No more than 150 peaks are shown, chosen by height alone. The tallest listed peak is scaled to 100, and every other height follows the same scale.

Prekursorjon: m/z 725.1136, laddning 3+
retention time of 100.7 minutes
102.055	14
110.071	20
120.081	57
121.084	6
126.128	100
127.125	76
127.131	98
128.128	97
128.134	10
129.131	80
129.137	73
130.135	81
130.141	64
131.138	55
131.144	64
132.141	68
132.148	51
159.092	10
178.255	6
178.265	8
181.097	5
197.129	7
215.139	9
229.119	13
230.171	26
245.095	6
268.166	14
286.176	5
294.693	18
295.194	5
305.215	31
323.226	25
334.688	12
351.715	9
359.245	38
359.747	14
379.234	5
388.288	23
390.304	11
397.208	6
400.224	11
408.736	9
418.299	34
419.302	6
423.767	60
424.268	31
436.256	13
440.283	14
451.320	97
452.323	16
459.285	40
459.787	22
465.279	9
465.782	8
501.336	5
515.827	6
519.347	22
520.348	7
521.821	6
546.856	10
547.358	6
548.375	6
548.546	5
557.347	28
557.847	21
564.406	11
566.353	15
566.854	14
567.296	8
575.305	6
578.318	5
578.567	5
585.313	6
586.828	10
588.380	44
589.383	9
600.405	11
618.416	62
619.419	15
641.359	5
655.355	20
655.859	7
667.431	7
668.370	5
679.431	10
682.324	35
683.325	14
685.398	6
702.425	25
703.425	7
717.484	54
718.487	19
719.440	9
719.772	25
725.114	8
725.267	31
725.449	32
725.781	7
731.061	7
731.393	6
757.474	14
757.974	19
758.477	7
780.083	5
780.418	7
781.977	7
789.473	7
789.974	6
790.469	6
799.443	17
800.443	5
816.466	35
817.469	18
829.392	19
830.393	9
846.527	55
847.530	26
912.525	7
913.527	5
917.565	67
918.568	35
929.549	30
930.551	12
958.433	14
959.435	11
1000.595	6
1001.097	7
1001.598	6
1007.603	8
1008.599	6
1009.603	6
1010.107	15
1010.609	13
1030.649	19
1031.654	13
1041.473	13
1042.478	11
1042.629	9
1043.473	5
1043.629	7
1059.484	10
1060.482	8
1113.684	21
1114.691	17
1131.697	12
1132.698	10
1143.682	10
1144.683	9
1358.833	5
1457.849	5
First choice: [+304.2071]-ITVVEALTLLNNHK[+304.2071] 0.99
Modified residues: a TMTpro tag on the N-terminus and a TMTpro tag on K14
Chemical formula: C86[13C]14H171N21[15N]4O27
Theoretical neutral mass: 2172.3127 Da
Precursor mass error: +2.9 ppm
Explained intensity: 66%
Bond coverage: 13 of 13
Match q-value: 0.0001
Source protein: NADH dehydrogenase [ubiquinone] 1 alpha subcomplex assembly factor 4 (Ndufaf4, Q9D1H6)
Residues: 112-125
Species: Mus musculus
Observed mass: 2172.319 Da
Stretches of unproven order: none
Fragment ions:
y1	451.320
y2	588.380
y2++	294.693
y3	702.425
y3++	351.715
y4	816.466
y4++	408.736
y5	929.549
y5++	465.279
y6	1042.629
y6++	521.821
y7	1143.682
b1	418.299
b2	519.347
b3	618.416
b4	717.484
b5	846.527
b6	917.565
b7	1030.649
b8	1131.697
y3-NH3	685.398
y4-NH3	799.443
y4-NH3++	400.224
y5-NH3	912.525
b2-H2O	501.336
b3-H2O	600.405
b8-H2O	1113.684
a1	390.304
p-NH3+++	719.440
p+++	725.114
internal LT-H2O	197.129
internal LT	215.139
internal VE	229.119
internal ALT-H2O	268.166
internal ALT	286.176
imm. E	102.055
imm. H	110.071
intact tag	305.215
tag reporter	126.128
tag reporter	127.125
tag reporter	127.131
tag reporter	128.128
tag reporter	128.134
tag reporter	129.131
tag reporter	129.137
tag reporter	130.135
tag reporter	130.141
tag reporter	131.138
tag reporter	131.144
tag reporter	132.141
tag reporter	132.148
y2++ isotope	295.194
b1 isotope	419.302
y1 isotope	452.323
y5++ isotope	465.782
b2 isotope	520.348
y2 isotope	589.383
b3 isotope	619.419
y3 isotope	703.425
b4 isotope	718.487
y4-NH3 isotope	800.443
y4 isotope	817.469
b5 isotope	847.530
y5-NH3 isotope	913.527
b6 isotope	918.568
y5 isotope	930.551
b7 isotope	1031.654
y6 isotope	1043.629
b8-H2O isotope	1114.691
b8 isotope	1132.698
y7 isotope	1144.683

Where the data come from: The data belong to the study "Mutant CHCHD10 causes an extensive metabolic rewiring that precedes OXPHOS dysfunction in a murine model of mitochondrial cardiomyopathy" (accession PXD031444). The sample analysed here came from Mus musculus. Sample details: material: heart. Enzyme used for proteolysis: trypsin. Fragmentation by HCD; spectra measured on Orbitrap Fusion Lumos.